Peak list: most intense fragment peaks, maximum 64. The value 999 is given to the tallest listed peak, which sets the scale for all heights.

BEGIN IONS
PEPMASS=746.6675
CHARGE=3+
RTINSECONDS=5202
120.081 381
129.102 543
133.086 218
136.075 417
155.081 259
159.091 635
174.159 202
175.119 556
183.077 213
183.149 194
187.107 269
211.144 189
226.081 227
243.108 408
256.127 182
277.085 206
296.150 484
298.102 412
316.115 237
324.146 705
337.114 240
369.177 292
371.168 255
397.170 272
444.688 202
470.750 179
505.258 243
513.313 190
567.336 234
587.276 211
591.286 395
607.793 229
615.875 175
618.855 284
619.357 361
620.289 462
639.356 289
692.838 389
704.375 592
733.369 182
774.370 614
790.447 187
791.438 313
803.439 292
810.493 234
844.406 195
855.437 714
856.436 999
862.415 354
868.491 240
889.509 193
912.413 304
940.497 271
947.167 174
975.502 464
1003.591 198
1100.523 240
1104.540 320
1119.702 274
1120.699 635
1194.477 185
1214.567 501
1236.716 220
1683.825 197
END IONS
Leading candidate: EADVM[Oxidation]EYAVNC[Carbamidomethyl]HVITWER
Conf.: very strong
Other possibilities: nothing close
Mods: oxidation on M5 and carbamidomethylation on C11 | Elemental formula: C96H144N26O32S2 | Calculated mass: 2236.9881 Da | Precursor error: -3.3 ppm | Cleavages seen: 11 of 17 | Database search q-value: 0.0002 | From protein: Phosphatidylserine synthase 1 (PTDSS1, P48651) | Protein positions: 143-160 | Precursor neutral mass: 2236.981 Da | Residues the ladder does not order: E1-D3, M5-E6, A8-V9, T15-E17
Matched peaks: imm Y at 136.08; imm W at 159.09; y(1) at 175.12; b(2)-H2O at 183.08; y(4) 2+ at 296.15; b(3)-H2O at 298.10; b(3) at 316.12; b(4)-H2O at 397.17; y(7) 2+ at 470.75; y(4) at 591.29; y(9) 2+ at 607.79; y(11) 2+ at 692.84; y(5) at 704.38; y(12) 2+ at 774.37; y(6) at 803.44; y(14) 2+ at 912.41; y(7) at 940.50; y(8) at 1100.52; y(9) at 1214.57

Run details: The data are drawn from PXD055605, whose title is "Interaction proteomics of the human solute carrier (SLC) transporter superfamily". This one is from Homo sapiens. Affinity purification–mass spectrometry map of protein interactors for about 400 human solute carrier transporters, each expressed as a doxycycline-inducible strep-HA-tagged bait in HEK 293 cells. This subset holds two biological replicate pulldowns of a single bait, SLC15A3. Sample details: strain: HEK 293 Jump In T-REx; material: cells; genotype: overexpression of strep-HA-tagged SLC15A3; treatment: doxycycline induction; dose: 1 µg/mL doxycycline; time: 24 h induction; medium: high-glucose DMEM with 10% FBS; extract: StrepTactin affinity purification. The proteins had been digested by trypsin. Run on Q Exactive, fragmented with HCD.